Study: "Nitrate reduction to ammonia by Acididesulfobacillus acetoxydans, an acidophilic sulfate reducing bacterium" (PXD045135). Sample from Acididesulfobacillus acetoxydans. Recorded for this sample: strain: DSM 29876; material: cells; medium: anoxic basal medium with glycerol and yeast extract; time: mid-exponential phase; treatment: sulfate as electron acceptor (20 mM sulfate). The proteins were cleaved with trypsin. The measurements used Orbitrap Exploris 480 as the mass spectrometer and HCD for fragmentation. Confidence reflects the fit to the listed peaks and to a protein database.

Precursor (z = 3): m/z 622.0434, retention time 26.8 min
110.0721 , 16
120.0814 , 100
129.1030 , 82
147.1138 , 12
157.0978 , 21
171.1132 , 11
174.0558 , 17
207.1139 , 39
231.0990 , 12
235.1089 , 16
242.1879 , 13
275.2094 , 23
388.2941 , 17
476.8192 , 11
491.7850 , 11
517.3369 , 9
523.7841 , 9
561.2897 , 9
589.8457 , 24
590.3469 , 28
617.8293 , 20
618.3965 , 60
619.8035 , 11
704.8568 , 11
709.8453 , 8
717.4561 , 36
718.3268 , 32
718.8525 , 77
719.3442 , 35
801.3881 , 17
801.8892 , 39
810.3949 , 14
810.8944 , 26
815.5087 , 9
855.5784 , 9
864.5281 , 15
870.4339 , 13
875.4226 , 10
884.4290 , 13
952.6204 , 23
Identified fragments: 147.11 (y1), 275.21 (y2), 388.29 (y3), 855.58 (y8), 952.62 (y9), 476.82 (y9^2+), 815.51 (y15^2+), 235.11 (b2), 129.10 (y1-H2O), 207.11 (a2), 120.08 (Imm-F)
Best match: SFSFITKTPPASVLLKK, very likely, 90%
PTMs: none | Error: +11.5 ppm | Intensity explained: 36% | Cleavages seen: 6 of 16 | Protein match: Large ribosomal subunit protein uL11 (rplK, A0A8S0W6S9) | Position in protein: 65-81 | Organism: Acididesulfobacillus acetoxydans